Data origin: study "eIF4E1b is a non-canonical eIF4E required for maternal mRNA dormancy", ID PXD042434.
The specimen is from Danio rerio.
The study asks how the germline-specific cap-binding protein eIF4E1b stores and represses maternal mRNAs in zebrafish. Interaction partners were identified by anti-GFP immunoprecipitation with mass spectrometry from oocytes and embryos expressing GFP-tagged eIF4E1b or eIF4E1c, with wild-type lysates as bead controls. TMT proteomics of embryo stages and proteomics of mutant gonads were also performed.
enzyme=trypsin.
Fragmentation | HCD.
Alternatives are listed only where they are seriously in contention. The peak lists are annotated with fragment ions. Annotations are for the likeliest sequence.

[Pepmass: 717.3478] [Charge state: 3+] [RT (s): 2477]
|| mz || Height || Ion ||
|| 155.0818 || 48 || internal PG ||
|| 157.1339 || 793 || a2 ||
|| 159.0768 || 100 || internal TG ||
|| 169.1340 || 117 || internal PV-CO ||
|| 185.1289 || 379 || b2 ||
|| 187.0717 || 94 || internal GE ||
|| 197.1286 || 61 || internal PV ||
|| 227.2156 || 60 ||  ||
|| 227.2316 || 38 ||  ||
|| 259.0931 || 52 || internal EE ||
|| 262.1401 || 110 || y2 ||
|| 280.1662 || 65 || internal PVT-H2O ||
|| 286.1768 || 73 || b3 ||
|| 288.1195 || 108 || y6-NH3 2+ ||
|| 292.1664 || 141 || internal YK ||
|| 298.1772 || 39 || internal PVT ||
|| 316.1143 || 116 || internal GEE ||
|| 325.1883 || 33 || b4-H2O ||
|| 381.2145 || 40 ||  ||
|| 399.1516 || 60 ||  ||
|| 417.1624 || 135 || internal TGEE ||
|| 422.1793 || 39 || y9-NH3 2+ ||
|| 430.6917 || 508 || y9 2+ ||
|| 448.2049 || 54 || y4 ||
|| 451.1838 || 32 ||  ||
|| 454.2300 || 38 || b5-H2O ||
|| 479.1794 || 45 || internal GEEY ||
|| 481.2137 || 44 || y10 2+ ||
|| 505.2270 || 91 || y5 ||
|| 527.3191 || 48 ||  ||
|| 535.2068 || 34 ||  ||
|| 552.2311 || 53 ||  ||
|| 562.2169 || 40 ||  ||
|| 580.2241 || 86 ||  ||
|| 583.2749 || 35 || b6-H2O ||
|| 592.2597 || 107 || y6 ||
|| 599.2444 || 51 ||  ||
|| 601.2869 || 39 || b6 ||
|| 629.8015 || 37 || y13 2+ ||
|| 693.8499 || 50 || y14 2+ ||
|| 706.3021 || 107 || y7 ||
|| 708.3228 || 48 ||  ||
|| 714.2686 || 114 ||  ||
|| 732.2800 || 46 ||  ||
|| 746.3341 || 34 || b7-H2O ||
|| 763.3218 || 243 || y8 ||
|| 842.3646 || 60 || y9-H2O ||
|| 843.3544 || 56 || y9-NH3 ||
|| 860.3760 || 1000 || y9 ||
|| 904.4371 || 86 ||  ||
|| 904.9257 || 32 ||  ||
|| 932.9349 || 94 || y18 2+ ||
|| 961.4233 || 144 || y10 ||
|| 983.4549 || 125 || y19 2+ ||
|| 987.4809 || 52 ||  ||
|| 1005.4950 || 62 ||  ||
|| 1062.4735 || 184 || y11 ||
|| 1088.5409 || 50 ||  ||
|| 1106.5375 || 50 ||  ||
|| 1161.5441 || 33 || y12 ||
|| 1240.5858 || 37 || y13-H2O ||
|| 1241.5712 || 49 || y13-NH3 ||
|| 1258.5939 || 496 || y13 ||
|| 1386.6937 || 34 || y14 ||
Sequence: ALTGEEYKPVTTPGNSGGEDK
Conf.: very strong
Modifications: none | Explained intensity: 85% | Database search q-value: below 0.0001 | Neutral mass: 2149.022 Da | Residues the ladder does not order: A1-L2, G4-E6, G18-E19, D20-K21